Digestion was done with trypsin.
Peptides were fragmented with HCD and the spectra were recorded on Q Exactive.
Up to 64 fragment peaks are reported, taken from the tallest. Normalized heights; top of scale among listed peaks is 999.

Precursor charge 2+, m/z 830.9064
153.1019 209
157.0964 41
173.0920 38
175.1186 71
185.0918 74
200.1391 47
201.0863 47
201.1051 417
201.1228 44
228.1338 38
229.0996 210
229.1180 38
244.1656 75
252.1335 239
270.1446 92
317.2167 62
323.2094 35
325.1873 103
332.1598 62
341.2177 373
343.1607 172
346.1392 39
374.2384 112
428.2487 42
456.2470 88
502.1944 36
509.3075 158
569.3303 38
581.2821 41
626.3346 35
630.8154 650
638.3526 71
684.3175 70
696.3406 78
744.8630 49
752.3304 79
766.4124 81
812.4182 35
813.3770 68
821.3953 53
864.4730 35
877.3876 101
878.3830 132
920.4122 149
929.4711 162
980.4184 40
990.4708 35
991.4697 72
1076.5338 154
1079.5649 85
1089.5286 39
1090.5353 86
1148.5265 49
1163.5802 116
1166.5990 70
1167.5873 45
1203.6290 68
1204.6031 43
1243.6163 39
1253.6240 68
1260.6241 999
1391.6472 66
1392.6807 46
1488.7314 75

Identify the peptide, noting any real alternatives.
ATPMPSFYQEPAPPK (prob. 0.99)

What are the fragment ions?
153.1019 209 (?)
157.0964 41 (int(PS-CO))
173.0920 38 (b2)
175.1186 71 (?)
185.0918 74 (int(PS))
200.1391 47 (?)
201.0863 47 (?)
201.1051 417 (int(PM-CO))
201.1228 44 (?)
228.1338 38 (?)
229.0996 210 (int(PM))
229.1180 38 (?)
244.1656 75 (y2)
252.1335 239 (b3-H2O)
270.1446 92 (b3)
317.2167 62 (?)
323.2094 35 (y3-H2O)
325.1873 103 (?)
332.1598 62 (int(PSF))
341.2177 373 (y3)
343.1607 172 (?)
346.1392 39 (?)
374.2384 112 (?)
428.2487 42 (?)
456.2470 88 (?)
502.1944 36 (?)
509.3075 158 (y5)
569.3303 38 (?)
581.2821 41 (?)
626.3346 35 (?)
630.8154 650 (y11 2+)
638.3526 71 (y6)
684.3175 70 (?)
696.3406 78 (y12 2+)
744.8630 49 (y13 2+)
752.3304 79 (?)
766.4124 81 (y7)
812.4182 35 (?)
813.3770 68 (?)
821.3953 53 (?)
864.4730 35 (?)
877.3876 101 (b8-H2O)
878.3830 132 (?)
920.4122 149 (?)
929.4711 162 (y8)
980.4184 40 (?)
990.4708 35 (?)
991.4697 72 (?)
1076.5338 154 (y9)
1079.5649 85 (?)
1089.5286 39 (?)
1090.5353 86 (?)
1148.5265 49 (?)
1163.5802 116 (y10)
1166.5990 70 (?)
1167.5873 45 (?)
1203.6290 68 (?)
1204.6031 43 (?)
1243.6163 39 (?)
1253.6240 68 (?)
1260.6241 999 (y11)
1391.6472 66 (?)
1392.6807 46 (?)
1488.7314 75 (y13)

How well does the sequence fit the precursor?
The error is +0.9 ppm, given a calculated m/z of 830.9056.

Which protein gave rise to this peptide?
Uncharacterized protein LOC104246702 isoform X1 (LOC104246702, A0A1U7YPV7, Nicotiana sylvestris), residues 298 to 312; it is shared, with other genes numbering 1.

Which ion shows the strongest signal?
Peak at m/z 1260.6241, assigned y11: the last 11 residues (PSFYQEPAPPK), charge 1+.

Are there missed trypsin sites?
None present.